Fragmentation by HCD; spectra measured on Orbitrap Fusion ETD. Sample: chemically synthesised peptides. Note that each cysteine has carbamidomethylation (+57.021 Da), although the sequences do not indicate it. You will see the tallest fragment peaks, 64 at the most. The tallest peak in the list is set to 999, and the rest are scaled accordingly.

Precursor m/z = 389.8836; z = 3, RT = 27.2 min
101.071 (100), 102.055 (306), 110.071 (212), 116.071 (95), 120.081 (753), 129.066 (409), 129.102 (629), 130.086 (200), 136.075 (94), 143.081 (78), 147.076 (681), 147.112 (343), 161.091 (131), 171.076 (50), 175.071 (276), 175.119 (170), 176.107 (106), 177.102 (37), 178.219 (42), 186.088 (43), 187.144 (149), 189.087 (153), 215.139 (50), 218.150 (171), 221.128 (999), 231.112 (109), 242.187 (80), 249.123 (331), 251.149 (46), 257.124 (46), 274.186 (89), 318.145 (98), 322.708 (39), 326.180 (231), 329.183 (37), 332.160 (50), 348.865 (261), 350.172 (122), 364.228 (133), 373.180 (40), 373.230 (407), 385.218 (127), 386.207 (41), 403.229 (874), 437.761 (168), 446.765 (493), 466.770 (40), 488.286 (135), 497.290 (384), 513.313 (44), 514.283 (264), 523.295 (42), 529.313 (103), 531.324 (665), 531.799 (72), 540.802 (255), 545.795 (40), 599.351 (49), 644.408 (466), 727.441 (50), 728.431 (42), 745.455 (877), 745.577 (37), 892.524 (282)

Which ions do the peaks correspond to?
147.112 -> y1; 218.150 -> y2; 403.229 -> y4; 531.324 -> y5; 644.408 -> y6; 322.708 -> y6^2; 745.455 -> y7; 373.230 -> y7^2; 892.524 -> y8; 446.765 -> y8^2; 497.290 -> y9^2; 540.802 -> y10^2; 175.071 -> b2; 129.102 -> y1-18; 130.086 -> y1-17; 329.183 -> y3-17; 385.218 -> y4-18; 386.207 -> y4-17; 727.441 -> y7-18; 728.431 -> y7-17; 364.228 -> y7-18^2; 437.761 -> y8-18^2; 488.286 -> y9-18^2; 531.799 -> y10-18^2; 147.076 -> a2; 161.091 -> int. ST-28; 171.076 -> int. ST-18; 186.088 -> int. GQ; 187.144 -> int. TL-28; 189.087 -> int. ST; 215.139 -> int. TL; 221.128 -> int. TF-28; 231.112 -> int. TF-18; 242.187 -> int. LK; 249.123 -> int. TF; 257.124 -> int. GQA; 332.160 -> int. TFT-18; 350.172 -> int. TFT; 101.071 -> Imm-Q; 120.081 -> Imm-F

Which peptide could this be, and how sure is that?
* SSTFTLKGQAK (secure)

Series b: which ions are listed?
b2.

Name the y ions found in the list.
y1, y2, y4, y5, y6, y7, y8, y9 and y10.